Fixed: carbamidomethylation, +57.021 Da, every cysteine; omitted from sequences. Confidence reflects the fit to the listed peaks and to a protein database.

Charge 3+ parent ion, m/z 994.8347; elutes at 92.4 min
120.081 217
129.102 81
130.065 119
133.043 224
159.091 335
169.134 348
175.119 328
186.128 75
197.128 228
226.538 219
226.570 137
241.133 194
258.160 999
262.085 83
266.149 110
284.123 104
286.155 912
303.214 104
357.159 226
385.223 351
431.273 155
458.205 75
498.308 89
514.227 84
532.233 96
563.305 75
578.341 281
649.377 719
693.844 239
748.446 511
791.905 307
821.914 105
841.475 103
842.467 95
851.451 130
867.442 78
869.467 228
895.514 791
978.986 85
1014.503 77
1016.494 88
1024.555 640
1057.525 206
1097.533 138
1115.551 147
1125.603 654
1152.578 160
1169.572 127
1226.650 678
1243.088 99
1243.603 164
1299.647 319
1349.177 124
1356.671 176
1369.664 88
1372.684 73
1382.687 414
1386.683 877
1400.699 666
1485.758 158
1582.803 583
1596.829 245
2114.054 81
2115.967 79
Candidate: WVVLFSHPADFTPVCTTEFVAFQKR
ID confidence: very strong
Modifications: only the fixed ones
Theoretical neutral mass: 2981.4898 Da
Error: -2.5 ppm
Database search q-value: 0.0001
Protein's organism: Fervidobacterium pennivorans
Neutral mass: 2981.482 Da
Interpreted peaks:
258.160 → a2
286.155 → b2
1386.683 → y11
895.514 → y7
649.377 → y5
1226.650 → y10
1400.699 → b12
1125.603 → y9
1024.555 → y8
1582.803 → y13
748.446 → y6
1382.687 → b12-H2O
385.223 → b3
169.134 → int PV-CO
159.091 → W immonium
175.119 → y1
1299.647 → b11
791.905 → y13++
578.341 → y4
1596.829 → b14
693.844 → y11++
197.128 → int PV
869.467 → b7
357.159 → int PVC
133.043 → C(cam) immonium
120.081 → F immonium
1057.525 → y18++
1152.578 → b10
1485.758 → y12
431.273 → y3
851.451 → b7-H2O
1169.572 → y20++
1349.177 → y23++
284.123 → int PAD
303.214 → y2
841.475 → a7
498.308 → b4
1369.664 → y11-NH3
262.085 → int CT
458.205 → int TPVC
563.305 → y9++

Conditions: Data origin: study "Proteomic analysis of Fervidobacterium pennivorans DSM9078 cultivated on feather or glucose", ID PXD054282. The material is from Fervidobacterium pennivorans DSM 9078. Sample details: strain: DSM 9078; genome: CP003260. The digesting enzyme was trypsin. Run on Orbitrap Exploris 480.